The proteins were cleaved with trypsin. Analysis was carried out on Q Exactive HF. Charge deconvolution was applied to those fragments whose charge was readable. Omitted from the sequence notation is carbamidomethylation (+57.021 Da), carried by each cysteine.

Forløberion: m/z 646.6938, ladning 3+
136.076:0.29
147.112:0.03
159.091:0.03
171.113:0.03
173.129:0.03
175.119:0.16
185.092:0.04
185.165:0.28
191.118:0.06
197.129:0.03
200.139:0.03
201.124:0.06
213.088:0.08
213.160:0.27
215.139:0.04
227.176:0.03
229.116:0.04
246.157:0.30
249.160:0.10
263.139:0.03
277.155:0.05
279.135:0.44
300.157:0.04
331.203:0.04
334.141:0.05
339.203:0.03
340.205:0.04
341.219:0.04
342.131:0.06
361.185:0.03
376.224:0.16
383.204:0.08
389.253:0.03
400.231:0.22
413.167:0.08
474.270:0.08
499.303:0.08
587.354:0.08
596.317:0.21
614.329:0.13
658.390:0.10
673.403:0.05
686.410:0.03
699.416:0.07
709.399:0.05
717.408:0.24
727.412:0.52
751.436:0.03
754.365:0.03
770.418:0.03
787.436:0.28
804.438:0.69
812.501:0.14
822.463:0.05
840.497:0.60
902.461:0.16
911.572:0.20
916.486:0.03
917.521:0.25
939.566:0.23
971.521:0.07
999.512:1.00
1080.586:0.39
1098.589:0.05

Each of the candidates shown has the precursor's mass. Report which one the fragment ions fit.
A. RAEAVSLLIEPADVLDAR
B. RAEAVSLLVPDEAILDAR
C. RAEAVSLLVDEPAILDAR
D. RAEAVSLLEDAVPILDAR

B
Matches (b and y ions) = 8 for A, 14 for B, 12 for C and 9 for D.

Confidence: 99%
Assignments:
ion	m/z
internal-AV	171.113
internal-SL-CO	173.129
y1	175.119
internal-PD-CO	185.092
internal-LV-CO	185.165
internal-VP	197.129
internal-SL	201.124
internal-PD	213.088
internal-LV	213.160
internal-LL	227.176
y2	246.157
internal-EAV	300.157
internal-PDE	342.131
y3	361.185
internal-PDEA	413.167
y4	474.270
y5	587.354
b6-H2O	596.317
b6	614.329
y6	658.390
a7	699.416
b7-H2O	709.399
b7	727.412
y7	787.436
a8	812.501
b8	840.497
y8	902.461
a9	911.572
b9	939.566
y9	999.512
y10	1098.589